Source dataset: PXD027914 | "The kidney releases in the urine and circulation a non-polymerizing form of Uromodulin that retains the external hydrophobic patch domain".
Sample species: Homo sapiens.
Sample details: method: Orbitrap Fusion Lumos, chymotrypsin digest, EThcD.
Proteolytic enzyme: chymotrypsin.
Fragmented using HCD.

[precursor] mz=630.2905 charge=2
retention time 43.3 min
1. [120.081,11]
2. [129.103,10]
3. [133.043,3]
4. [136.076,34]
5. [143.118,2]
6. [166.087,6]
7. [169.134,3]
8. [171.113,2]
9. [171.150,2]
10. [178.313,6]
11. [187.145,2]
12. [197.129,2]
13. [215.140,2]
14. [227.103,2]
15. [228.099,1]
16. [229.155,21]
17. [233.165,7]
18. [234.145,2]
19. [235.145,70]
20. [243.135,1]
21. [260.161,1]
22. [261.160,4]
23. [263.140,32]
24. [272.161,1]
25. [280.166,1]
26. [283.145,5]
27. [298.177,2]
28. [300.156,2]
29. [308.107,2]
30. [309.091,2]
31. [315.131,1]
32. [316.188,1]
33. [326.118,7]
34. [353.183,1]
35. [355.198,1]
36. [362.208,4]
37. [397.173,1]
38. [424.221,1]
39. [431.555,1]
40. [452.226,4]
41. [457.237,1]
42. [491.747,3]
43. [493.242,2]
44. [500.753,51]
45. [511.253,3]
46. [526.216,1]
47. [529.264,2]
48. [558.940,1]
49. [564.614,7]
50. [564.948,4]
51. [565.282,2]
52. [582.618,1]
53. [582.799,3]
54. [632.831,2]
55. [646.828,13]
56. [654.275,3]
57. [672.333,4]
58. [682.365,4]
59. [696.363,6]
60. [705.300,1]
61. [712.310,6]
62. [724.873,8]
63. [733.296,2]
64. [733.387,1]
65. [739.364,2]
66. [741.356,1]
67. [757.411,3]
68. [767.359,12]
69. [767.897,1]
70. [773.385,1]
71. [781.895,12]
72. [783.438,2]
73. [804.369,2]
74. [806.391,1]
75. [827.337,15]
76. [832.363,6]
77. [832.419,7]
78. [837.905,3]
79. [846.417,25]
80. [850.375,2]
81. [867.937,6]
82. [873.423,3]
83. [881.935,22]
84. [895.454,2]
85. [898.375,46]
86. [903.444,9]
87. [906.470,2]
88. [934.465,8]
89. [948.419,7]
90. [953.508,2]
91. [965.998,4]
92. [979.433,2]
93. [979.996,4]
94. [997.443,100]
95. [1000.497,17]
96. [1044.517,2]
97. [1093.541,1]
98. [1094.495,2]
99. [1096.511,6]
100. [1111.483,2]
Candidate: YVVADRTEC[Carbamidomethyl]F
Confidence in the match: confident, 99%
Close rivals: none found
Formula: C55H82N14O18S | Precursor mass error: +1.0 ppm | Matched intensity: 48% | Bond coverage: 7 of 9 | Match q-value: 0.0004 | From protein: Plasminogen (PLG, P00747) | Observed mass: 1258.566 Da | Peptide ends: one end was not made by the enzyme | Residues whose order the peaks leave open: R6-E8
Ions assigned: 997.443 = y8 | 235.145 = a2 | 898.375 = y7 | 136.076 = Imm-Y | 263.140 = b2 | 827.337 = y6 | 120.081 = Imm-F | 934.465 = b8 | 326.118 = y2 | 1096.511 = y9 | 712.310 = y5 | 166.087 = y1 | 362.208 = b3 | 133.043 = Imm-C(cam) | 1094.495 = b9 | 906.470 = a8 | 171.113 = internal VA | 143.118 = internal VA-CO | 308.107 = y2-H2O | 979.433 = y8-H2O